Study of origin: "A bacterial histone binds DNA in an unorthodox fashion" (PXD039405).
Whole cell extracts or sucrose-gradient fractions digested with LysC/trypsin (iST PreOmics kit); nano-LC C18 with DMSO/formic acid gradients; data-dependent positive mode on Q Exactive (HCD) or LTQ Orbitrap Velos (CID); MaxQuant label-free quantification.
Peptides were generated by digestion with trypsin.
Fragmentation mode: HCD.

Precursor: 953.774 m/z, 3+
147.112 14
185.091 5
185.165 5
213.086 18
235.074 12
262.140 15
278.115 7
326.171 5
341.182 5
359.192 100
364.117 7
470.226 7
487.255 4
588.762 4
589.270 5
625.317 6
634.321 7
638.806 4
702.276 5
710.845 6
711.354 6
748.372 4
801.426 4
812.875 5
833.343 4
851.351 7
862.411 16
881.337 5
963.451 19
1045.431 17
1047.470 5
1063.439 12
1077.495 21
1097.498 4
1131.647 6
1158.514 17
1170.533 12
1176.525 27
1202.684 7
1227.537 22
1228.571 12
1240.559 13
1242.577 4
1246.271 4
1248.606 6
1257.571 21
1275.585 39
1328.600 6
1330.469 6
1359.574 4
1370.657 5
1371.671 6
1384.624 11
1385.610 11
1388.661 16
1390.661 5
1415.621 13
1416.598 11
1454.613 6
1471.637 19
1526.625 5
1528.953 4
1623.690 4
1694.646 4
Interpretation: ETEDGYRPDLVLSGSYNTNNFQPDK
Probability correct: 99%
Alternative assignments: -
Modifications: none
Source protein: Uncharacterized protein (Bd1797, Q6MM47)
Species: Bdellovibrio bacteriovorus
Assigned peaks:
359.192,y3
1275.585,b11
1176.525,b10
1257.571,b11-H2O
1077.495,y9
963.451,y8
1471.637,y13
213.086,b2-H2O
1045.431,b9-H2O
1158.514,b10-H2O
862.411,y7
1388.661,b12
262.140,y2
147.112,y1
1240.559,y10
1063.439,b9
1384.624,y12
634.321,y5
470.226,y4-NH3
278.115,internal YN
851.351,b7
1371.671,b12-H2O isotope
1454.613,y13-NH3
341.182,y3-H2O
1047.470,b19-H2O 2+
1370.657,b12-H2O
326.171,internal PDL
833.343,b7-H2O
748.372,y6
588.762,b10 2+
487.255,y4
Likely also present: M[Oxidation]SEQGMGPDDFASYVEK [z=2] - b2 235.074, b3 364.117, y5 625.317, y10 1170.533, y13 1415.621